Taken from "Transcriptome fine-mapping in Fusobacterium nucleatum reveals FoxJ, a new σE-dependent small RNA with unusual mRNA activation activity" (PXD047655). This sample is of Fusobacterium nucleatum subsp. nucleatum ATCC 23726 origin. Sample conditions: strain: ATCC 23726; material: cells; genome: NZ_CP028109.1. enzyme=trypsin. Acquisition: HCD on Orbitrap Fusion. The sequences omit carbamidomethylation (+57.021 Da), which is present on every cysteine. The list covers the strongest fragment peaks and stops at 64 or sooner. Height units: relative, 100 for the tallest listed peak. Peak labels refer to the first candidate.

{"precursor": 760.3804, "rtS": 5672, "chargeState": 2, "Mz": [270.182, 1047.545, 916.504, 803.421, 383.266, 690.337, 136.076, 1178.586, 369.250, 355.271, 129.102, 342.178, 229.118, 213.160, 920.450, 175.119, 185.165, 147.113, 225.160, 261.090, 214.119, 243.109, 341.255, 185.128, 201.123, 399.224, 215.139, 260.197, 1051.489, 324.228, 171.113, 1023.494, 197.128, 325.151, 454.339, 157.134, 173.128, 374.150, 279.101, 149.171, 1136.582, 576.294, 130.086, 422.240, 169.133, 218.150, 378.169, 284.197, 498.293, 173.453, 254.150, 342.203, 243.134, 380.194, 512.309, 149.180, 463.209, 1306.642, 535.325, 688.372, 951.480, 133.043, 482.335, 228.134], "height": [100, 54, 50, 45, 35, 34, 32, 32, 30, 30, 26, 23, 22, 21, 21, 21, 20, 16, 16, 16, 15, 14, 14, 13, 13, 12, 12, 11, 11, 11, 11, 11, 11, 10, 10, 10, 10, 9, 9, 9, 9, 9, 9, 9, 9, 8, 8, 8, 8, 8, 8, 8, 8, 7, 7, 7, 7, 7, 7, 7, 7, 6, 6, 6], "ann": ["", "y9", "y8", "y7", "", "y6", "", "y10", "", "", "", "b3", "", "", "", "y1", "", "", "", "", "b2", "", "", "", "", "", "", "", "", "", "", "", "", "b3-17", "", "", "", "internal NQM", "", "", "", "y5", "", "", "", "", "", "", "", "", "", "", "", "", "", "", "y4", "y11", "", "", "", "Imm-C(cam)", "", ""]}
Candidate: VNQMMLINLCGAR
Assignment confidence: 0.99
PTMs: only the fixed ones | Chemical formula: C62H110N20O18S3 | Precursor mass error: -0.4 ppm | Matched intensity: 31% | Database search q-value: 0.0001 | Source protein: Heptosyltransferase (HMPREF0397_0426, D5RB41) | Organism: Fusobacterium nucleatum | Precursor neutral mass: 1518.746 Da | Stretches of unproven order: V1-N2, C10-A12
Further peaks fit a co-eluting peptide: IRDVESYGMLCSEAELGFAK (3+, m/z 759.03): 147.11 [y1], 218.15 [y2], 422.24 [y4], 535.33 [y5], 920.45 [b8], 951.48 [y9], 1051.49 [b9]